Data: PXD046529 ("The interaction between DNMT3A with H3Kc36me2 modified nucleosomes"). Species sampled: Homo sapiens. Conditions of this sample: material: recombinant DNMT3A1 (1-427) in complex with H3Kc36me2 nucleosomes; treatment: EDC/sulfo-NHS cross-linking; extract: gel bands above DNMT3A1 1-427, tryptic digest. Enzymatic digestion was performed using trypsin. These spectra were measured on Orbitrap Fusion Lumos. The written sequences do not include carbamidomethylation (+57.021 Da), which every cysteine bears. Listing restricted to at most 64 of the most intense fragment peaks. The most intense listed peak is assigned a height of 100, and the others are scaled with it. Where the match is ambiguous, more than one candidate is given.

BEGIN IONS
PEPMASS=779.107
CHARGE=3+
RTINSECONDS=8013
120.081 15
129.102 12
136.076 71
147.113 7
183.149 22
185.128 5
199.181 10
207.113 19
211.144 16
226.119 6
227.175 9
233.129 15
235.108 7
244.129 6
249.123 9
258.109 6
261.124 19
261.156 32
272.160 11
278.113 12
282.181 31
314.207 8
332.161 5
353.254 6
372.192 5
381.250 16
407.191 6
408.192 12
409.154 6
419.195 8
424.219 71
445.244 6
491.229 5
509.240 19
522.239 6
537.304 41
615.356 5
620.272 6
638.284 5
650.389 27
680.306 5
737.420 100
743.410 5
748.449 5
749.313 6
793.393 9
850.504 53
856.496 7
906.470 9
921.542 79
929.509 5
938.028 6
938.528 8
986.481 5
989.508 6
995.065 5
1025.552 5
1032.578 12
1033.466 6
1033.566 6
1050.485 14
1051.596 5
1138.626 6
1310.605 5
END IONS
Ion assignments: 147.113 = y1 | 261.156 = y2 | 424.219 = y3 | 537.304 = y4 | 650.389 = y5 | 737.420 = y6 | 850.504 = y7 | 921.542 = y8 | 1032.578 = y9 | 278.113 = b2 | 743.410 = b14^2+ | 129.102 = y1-H2O | 244.129 = y2-NH3 | 407.191 = y3-NH3 | 906.470 = b8-NH3 | 183.149 = int(PI-CO) | 185.128 = int(IA) | 199.181 = int(LI-CO) | 207.113 = int(AY-CO) | 211.144 = int(PI) | 227.175 = int(LI) | 233.129 = int(YP-CO) | 235.108 = int(AY) | 261.124 = int(YP) | 272.160 = int(ALS) | 282.181 = int(PIA) | 314.207 = int(LSL) | 332.161 = int(AYP) | 381.250 = int(PIAV) | 445.244 = int(IAYP) | 136.076 = imm(Y)
Hits:
1. YNGKLIAYPIAVE[Dehydrated]ALSLIYNK: very low
Precursor neutral mass: 2334.299 Da